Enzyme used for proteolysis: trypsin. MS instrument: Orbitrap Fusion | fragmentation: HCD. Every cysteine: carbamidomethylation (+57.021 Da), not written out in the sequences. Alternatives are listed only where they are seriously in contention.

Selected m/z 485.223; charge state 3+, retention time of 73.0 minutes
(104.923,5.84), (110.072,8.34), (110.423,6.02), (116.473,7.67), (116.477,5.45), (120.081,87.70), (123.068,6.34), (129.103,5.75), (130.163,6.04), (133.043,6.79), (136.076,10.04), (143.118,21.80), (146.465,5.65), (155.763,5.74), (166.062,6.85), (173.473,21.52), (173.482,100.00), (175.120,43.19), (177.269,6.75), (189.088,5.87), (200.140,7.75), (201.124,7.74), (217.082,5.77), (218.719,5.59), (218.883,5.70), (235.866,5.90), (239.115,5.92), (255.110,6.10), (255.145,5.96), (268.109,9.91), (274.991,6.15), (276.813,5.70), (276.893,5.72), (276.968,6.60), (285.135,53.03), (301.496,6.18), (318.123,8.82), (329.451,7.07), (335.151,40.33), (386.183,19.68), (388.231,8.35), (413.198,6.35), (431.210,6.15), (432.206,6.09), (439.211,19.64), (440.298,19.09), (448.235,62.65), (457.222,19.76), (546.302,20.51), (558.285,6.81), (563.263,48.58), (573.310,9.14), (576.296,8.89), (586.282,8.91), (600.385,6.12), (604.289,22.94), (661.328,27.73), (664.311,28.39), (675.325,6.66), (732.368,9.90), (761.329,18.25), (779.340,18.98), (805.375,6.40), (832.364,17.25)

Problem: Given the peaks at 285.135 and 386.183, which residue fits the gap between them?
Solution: Spacing 101.048 -> threonine (T), residue mass 101.048.

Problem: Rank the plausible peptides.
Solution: FHTAFADTDLCR
How sure: 0.99
Other contenders: n/a

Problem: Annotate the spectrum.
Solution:
110.072 → imm. H
120.081 → imm. F
133.043 → imm. C(cam)
175.120 → y1
189.088 → DT-CO internal
217.082 → DT internal
239.115 → HT internal
285.135 → b2
318.123 → y2-NH3
335.151 → y2
386.183 → b3
431.210 → y3-NH3
439.211 → b4-H2O
448.235 → y3
457.222 → b4
563.263 → y4
576.296 → a5
586.282 → b5-H2O
604.289 → b5
664.311 → y5
675.325 → b6
761.329 → y6-H2O
779.340 → y6
832.364 → y7-H2O